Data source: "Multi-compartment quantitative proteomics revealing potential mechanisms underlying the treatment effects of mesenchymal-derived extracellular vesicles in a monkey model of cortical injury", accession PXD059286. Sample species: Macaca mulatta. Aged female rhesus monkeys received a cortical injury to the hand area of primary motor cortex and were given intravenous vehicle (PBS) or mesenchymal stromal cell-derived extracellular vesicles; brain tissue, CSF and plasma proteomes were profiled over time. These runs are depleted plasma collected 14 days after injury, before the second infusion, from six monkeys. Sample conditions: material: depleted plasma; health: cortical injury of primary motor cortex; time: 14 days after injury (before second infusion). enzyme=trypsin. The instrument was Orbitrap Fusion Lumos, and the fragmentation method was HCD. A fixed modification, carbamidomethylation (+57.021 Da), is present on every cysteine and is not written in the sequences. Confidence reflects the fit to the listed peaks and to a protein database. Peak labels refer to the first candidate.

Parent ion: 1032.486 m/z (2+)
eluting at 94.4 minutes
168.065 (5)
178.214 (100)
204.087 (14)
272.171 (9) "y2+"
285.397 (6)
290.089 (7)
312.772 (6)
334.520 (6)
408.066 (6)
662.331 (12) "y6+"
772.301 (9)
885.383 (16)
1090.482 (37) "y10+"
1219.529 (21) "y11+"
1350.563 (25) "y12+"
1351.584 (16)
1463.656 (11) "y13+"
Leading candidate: TVSEALLMEPTDDGTTMPR
Reliability: high
Also possible: none close
Modifications: none | Backbone bonds with an ion: 6 of 18 | Measured neutral mass: 2062.957 Da | Order not shown by the fragments: T1-L6, P10-D13, G14-M17, P18-R19